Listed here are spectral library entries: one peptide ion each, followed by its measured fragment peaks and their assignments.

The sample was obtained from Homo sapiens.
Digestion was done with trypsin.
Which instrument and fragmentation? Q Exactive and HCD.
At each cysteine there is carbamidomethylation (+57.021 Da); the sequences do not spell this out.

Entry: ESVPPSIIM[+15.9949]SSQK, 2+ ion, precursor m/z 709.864
101.071 2 Q immonium
102.055 1 a1
110.071 4
116.071 3
120.081 3
126.055 2
129.102 12 y1-H2O
130.086 3 y1-NH3
136.076 1
138.068 1
147.113 6 y1
169.133 2 internal VP-CO
171.076 1
175.119 3
181.061 3
185.071 1
185.092 2 internal PS
189.087 2 a2
195.113 2 internal PP
197.128 1 internal VP
199.071 11 b2-H2O
217.082 6 b2
240.134 1
252.134 2
258.145 2 y2-NH3
270.145 1
275.171 1 y2
280.129 1
282.145 3 internal PPS
298.139 6 b3-H2O
298.176 1 internal PSI
316.150 1 b3
328.177 1
367.234 1
395.228 2 internal PPSI
449.235 2 y4
471.767 3 y9-CH4SO²⁺
503.765 18 y9²⁺
508.313 3 internal PPSII
520.292 28 y10-CH4SO²⁺
532.271 2 y5-CH4SO
543.285 4 y10-H2O²⁺
552.291 100 y10²⁺
588.840 2
596.270 4 y5
645.354 3 y6-CH4SO
655.351 2 internal PPSIIM[+15.9949]
703.336 6
742.380 1
758.439 1 y7-CH4SO
811.398 1
822.438 3 y7
829.412 1
845.475 2 y8-CH4SO
909.471 6 y8
942.523 10 y9-CH4SO
957.469 2
975.477 2
1006.522 22 y9
1039.577 13 y10-CH4SO
1085.565 1 y10-H2O
1103.575 24 y10
Confidence: 0.99

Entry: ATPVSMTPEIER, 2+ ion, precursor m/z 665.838
100.076 3
101.071 2
106.938 4
110.071 1
120.081 3
129.102 8
130.086 2
145.097 5 a2
147.113 3
157.133 8
159.092 2
169.133 50 internal PV-CO
173.092 5 b2
175.119 6 y1
185.128 6
197.128 24 internal PV
199.107 1 internal TP
201.123 3
204.134 2
209.092 2 internal PE-H2O
227.103 2 internal PE
249.124 1
252.134 5 b3-H2O
266.150 4 internal PVS-H2O
270.145 2 b3
275.208 2
276.134 2
284.160 13 internal PVS
341.218 1
342.129 1
387.166 3
397.189 2
405.176 2
415.200 2 internal PVSM
417.245 3 y3
430.265 2
438.243 1
498.238 3
516.248 3 internal PVSMT
516.736 5
526.208 2
537.304 3
570.789 5 y10-H2O²⁺
579.794 13 y10²⁺
626.313 2 y5-NH3
632.763 3
636.370 2
641.767 2
643.340 30 y5
652.838 1
656.830 2 precursor-H2O²⁺
688.357 2
700.361 2
705.366 2
744.387 20 y6
744.899 2
776.401 2
875.427 18 y7
935.410 2
944.448 5 y8-H2O
962.458 100 y8
1032.464 5
1061.527 18 y9
1158.580 15 y10
Confidence: 0.99